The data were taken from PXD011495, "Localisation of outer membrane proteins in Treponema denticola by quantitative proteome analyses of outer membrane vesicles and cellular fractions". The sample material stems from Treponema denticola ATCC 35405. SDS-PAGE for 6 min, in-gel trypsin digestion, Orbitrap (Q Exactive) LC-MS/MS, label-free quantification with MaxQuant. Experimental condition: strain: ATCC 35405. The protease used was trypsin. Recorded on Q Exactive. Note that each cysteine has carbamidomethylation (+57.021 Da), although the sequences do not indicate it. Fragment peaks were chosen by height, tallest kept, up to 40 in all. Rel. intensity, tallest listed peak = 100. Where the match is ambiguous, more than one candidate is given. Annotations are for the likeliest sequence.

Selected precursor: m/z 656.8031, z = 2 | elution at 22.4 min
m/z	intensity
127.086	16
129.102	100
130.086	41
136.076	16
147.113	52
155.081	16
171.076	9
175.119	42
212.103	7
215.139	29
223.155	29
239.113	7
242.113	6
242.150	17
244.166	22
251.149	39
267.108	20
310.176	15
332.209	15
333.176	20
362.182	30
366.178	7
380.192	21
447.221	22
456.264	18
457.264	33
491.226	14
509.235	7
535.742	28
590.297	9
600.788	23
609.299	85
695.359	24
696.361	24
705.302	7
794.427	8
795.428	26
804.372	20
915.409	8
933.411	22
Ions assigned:
147.113 y1
333.176 y3
447.221 y4
705.302 y6
804.372 y7
933.411 y8
535.742 y9^2
380.192 b3
509.235 b4
129.102 y1-H2O
130.086 y1-NH3
915.409 y8-H2O
362.182 b3-H2O
491.226 b4-H2O
590.297 b5-H2O
215.139 a2
366.178 internal HEV
Possible sequences:
- ELHEVEENGEK, probability 99%
Mods: none; Chemical formula: C54H85N15O23; Share of listed intensity explained: 46%; Backbone bonds with an ion: 7 of 10; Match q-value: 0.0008; From protein: YD repeat protein (TDE_1558, Q73MF0); Precursor neutral mass: 1311.592 Da; Order not fixed by the main ion series: E1-L2, G9-E10